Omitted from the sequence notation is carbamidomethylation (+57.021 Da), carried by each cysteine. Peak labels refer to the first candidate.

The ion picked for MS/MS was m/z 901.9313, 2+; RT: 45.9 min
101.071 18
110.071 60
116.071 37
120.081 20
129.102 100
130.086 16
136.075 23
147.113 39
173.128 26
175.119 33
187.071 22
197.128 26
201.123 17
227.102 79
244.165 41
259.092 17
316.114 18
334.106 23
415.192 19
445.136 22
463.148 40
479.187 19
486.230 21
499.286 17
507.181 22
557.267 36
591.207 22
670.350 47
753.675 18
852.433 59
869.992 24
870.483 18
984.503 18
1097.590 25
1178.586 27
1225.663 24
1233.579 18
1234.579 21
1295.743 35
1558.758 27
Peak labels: 101.07 -> immonium Q; 116.07 -> y1; 227.10 -> y2-H2O; 316.11 -> int(GEE); 334.11 -> int(M(ox)GE); 415.19 -> b4; 463.15 -> int(M(ox)GEE); 486.23 -> b5; 557.27 -> b6; 670.35 -> b7; 984.50 -> b10; 1097.59 -> b11; 1225.66 -> b12; 1558.76 -> b15
Leading candidate: GNKDAAINSLLQM(ox)GEEP
Est. probability: 99%
Close rivals: n/a
Matched intensity: 36% | Cleavages seen: 9 of 16 | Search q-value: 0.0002 | Organism: Homo sapiens | Precursor neutral mass: 1801.848 Da

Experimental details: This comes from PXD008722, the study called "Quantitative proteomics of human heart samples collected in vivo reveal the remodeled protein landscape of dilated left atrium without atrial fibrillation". The sample material stems from Homo sapiens. Experimental condition: material: right atrium biopsy; clinical group: mitral valve regurgitation; fraction: 3. Protein digestion was performed with trypsin. Tandem mass spectra were obtained on Q Exactive by means of HCD fragmentation.